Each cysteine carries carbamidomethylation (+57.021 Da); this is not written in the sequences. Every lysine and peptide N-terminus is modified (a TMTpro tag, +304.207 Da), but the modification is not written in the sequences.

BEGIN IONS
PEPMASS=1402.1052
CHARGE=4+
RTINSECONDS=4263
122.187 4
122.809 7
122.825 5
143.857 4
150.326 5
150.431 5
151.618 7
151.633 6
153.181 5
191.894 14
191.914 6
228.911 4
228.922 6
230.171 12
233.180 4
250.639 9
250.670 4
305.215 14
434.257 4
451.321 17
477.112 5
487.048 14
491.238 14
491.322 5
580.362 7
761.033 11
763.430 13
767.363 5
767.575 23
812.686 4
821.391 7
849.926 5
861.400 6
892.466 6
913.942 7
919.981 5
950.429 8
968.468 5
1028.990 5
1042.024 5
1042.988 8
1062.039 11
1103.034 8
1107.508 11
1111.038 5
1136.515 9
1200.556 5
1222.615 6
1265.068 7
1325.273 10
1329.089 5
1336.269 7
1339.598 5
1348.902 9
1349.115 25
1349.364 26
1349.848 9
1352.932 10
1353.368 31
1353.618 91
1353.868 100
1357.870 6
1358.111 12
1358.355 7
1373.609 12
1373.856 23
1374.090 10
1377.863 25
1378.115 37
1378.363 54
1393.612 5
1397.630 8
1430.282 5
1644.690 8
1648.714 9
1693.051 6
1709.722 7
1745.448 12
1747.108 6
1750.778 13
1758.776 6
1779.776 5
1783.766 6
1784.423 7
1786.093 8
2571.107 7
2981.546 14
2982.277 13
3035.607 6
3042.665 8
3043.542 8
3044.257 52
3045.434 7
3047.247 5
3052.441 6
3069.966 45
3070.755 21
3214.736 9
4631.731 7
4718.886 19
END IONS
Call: EEEEEGEKEEEEEGQEEEEEEDEGVKS[Phospho]DQAEEGGS[Phospho]EK
Certainty: probable, 90%
Modified residues: phosphorylation on S27 and phosphorylation on S35; Formula: C197[13C]28H352N46[15N]8O106P2; Calculated monoisotopic mass: 5604.3991 Da; Precursor error: -1.3 ppm; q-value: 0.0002; Protein: Neurofilament medium polypeptide (Nefm, P08553); Location: 511-547; Measured neutral mass: 5604.392 Da; Order not fixed by the main ion series: G6-E10, G14-E17, E19-D22, E23-E32, G33-S35
Explained peaks:
305.22 → tag ion
434.26 → b(1)+
451.32 → y(1)+
580.36 → y(2)+
763.43 → y(5)-H3PO4+
821.39 → b(4)+
861.40 → y(5)+
892.47 → y(6)-H3PO4+
913.94 → b(10)++
950.43 → b(5)+
1042.99 → b(12)++
1107.51 → b(13)++
1329.09 → b(17)++
1393.61 → b(18)++
1644.69 → b(22)++

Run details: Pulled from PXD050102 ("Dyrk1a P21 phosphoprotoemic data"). The sample under study is from Mus musculus. Conditions of this sample: material: whole brain; time: postnatal day 21; extract: phosphopeptide immunoaffinity enrichment. Protein digestion was performed with trypsin. MS instrument: Orbitrap Fusion | fragmentation: HCD.